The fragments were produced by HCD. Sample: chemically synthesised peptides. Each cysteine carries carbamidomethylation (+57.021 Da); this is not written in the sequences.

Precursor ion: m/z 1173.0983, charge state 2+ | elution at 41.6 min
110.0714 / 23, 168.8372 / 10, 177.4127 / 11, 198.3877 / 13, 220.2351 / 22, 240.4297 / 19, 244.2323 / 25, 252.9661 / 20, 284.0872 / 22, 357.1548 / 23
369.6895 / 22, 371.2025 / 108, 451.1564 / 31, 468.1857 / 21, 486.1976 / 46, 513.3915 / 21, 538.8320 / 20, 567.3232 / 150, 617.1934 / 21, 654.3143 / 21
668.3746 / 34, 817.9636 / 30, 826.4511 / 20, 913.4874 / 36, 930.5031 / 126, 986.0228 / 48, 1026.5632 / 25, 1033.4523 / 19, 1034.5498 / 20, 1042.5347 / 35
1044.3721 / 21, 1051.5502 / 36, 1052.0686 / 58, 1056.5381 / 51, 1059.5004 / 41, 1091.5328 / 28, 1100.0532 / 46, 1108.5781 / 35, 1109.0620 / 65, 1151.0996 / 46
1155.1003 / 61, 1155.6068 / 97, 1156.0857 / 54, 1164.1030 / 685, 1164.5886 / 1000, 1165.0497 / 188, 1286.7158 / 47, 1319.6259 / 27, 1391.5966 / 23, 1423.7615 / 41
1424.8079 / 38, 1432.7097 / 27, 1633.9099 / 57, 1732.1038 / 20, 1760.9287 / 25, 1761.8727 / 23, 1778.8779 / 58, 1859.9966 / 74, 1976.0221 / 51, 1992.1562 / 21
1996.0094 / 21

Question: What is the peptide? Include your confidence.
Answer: ENNQPEPLHLFLSSATPVHSK [99%]

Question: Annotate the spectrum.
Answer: 110.07 = imm. H, 357.15 = internal NNQ, 371.20 = y3+, 468.19 = b4-H2O+, 486.20 = b4+, 567.32 = y5+, 668.37 = y6+, 826.45 = y8+, 913.49 = y9+, 930.50 = y17++, 986.02 = y18-NH3++, 1026.56 = y10+, 1042.53 = y19-H2O++, 1051.55 = y19++, 1056.54 = b19++, 1059.50 = b9+, 1091.53 = b20-NH3++, 1100.05 = b20++, 1108.58 = y20++, 1155.61 = y11-H2O+, 1164.10 = prec-H2O++, 1164.59 = prec-NH3++, 1286.72 = y12+, 1319.63 = b11+, 1423.76 = y13+, 1432.71 = b12+, 1633.91 = y15+, 1761.87 = b16-NH3+, 1778.88 = b16+, 1860.00 = y17+